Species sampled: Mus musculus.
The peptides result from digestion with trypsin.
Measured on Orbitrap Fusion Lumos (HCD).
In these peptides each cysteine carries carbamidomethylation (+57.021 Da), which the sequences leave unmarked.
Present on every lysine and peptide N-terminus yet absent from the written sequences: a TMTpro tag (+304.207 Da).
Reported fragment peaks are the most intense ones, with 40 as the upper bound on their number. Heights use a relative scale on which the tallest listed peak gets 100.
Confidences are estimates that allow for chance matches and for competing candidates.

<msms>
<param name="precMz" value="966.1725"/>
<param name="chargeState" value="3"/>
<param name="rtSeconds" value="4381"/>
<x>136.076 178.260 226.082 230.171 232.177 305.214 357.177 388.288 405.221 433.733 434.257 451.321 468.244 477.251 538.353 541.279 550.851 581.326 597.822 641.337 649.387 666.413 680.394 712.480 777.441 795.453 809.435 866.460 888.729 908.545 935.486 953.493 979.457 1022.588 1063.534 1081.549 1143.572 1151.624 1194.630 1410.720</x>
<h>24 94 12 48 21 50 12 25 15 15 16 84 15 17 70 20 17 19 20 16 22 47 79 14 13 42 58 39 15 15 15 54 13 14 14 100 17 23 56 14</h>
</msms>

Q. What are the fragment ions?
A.
- 451.321: y1 +K
- 538.353: y2 +S
- 666.413: y3 +Q
- 795.453: y4 +E
- 908.545: y5 +L
- 1022.588: y6 +N
- 1151.624: y7 +E
- 434.257: b1 +E
- 581.326: b2 +F
- 680.394: b3 +V
- 809.435: b4 +E
- 866.460: b5 +G
- 953.493: b6 +S
- 1081.549: b7 +Q
- 1194.630: b8 +I
- 1410.720: b10 +SE
- 649.387: y3-NH3
- 777.441: y4-H2O
- 935.486: b6-H2O
- 1063.534: b7-H2O
- 357.177: internal ENL
- 136.076: immonium Y
- 305.214: tag ion

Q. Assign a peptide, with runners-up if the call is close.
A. EFVEGSQISEATYENLEQSK
Estimated confidence: 90%

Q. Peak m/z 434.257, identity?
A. Ion b1 is the peak at m/z 434.257: the first residue (E), charge 1+.

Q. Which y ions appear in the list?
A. y1, y2, y3, y4, y5, y6 and y7.

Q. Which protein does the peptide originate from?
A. Melanoma inhibitory activity protein 2 (Mia2, Q91ZV0), residues 716 to 735.